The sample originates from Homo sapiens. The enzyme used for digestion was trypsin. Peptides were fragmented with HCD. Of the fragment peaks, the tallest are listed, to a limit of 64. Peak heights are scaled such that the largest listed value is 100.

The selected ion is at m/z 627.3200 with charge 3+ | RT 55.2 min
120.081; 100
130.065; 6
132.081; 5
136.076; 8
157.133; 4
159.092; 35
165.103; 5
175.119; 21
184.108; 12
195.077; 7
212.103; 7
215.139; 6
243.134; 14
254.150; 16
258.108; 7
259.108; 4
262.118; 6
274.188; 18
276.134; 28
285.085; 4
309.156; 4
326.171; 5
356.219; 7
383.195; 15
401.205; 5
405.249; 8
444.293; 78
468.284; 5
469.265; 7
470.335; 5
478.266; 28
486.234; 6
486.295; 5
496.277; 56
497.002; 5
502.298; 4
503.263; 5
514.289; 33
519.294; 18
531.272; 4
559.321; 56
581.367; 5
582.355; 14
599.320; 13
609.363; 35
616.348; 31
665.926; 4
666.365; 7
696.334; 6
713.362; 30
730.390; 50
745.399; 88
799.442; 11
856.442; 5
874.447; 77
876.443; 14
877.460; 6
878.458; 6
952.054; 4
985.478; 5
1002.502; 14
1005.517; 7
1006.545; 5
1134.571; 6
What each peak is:
120.081: imm(F)
159.092: imm(W)
175.119: y1
184.108: a2
195.077: b2-NH3
212.103: b2
258.108: int. QE
262.118: int. NF
274.188: y2
276.134: int. FQ
309.156: b3
405.249: int. PPPI
444.293: y4
486.234: b5-NH3
503.263: b5
519.294: int. PPPIN
559.321: y5
599.320: b6-NH3
616.348: b6
666.365: int. PPPINF
713.362: b7-NH3
730.390: b7
745.399: y6
874.447: y7
877.460: b8
878.458: b8 isotope
985.478: y8-NH3
1002.502: y8
1005.517: b9
Call: NPPPPINFQEWDGLVR selected as M+1
Estimated confidence: 0.90
Mods: none
Formula: C87H127N23O24
Theoretical neutral mass: 1877.9424 Da
Matched intensity: 67%
Bonds covered: 12 of 15
From protein: Dimethyladenosine transferase (DIMT1, Q9UNQ2)
Location: 213-228
Measured neutral mass: 1878.938 Da (M+1 peak)
Residues whose order the peaks leave open: N1-P2, G13-L14